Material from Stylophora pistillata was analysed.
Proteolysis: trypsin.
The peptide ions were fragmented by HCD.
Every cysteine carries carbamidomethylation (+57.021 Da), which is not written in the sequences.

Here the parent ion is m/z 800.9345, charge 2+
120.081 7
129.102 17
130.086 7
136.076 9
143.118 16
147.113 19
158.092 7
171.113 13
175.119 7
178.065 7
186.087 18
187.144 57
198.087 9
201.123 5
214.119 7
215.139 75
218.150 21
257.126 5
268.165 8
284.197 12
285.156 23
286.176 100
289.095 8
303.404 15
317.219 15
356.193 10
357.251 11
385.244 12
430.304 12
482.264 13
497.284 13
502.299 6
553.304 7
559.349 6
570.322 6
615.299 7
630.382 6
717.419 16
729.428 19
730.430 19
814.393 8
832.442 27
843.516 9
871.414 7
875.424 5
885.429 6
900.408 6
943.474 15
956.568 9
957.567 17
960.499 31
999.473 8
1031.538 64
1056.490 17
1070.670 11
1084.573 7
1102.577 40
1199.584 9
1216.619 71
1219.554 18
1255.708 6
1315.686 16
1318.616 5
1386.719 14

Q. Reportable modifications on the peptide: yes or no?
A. The answer is no.

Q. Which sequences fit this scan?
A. {"TLAVNAAQDSAELVAK": 0.99}

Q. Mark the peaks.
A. 129.102 -> y1-H2O, 130.086 -> y1-NH3, 143.118 -> int AV-CO, 147.113 -> y1, 158.092 -> int NA-CO, 171.113 -> int AV, 186.087 -> int NA, 187.144 -> a2, 201.123 -> y2-NH3, 214.119 -> int VN, 215.139 -> b2, 218.150 -> y2, 257.126 -> int NAA, 268.165 -> b3-H2O, 284.197 -> int LAV, 285.156 -> int AVN, 286.176 -> b3, 317.219 -> y3, 356.193 -> int AVNA, 357.251 -> a4, 385.244 -> b4, 430.304 -> y4, 482.264 -> b5-NH3, 553.304 -> b6-NH3, 559.349 -> y5, 570.322 -> b6, 630.382 -> y6, 717.419 -> y7, 832.442 -> y8, 943.474 -> y9-NH3, 960.499 -> y9, 1031.538 -> y10, 1084.573 -> y11-H2O, 1102.577 -> y11, 1199.584 -> y12-NH3, 1216.619 -> y12, 1315.686 -> y13, 1386.719 -> y14

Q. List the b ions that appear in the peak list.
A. b2, b3, b4 and b6.

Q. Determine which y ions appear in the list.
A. y1, y2, y3, y4, y5, y6, y7, y8, y9, y10, y11, y12, y13 and y14.

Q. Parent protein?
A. T-complex protein 1 subunit alpha (TCP1, A0A2B4SGK7), residues 402 to 417.

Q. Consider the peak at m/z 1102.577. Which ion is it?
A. At m/z 1102.577: y11, corresponding to the last 11 residues (AAQDSAELVAK), charge 1+.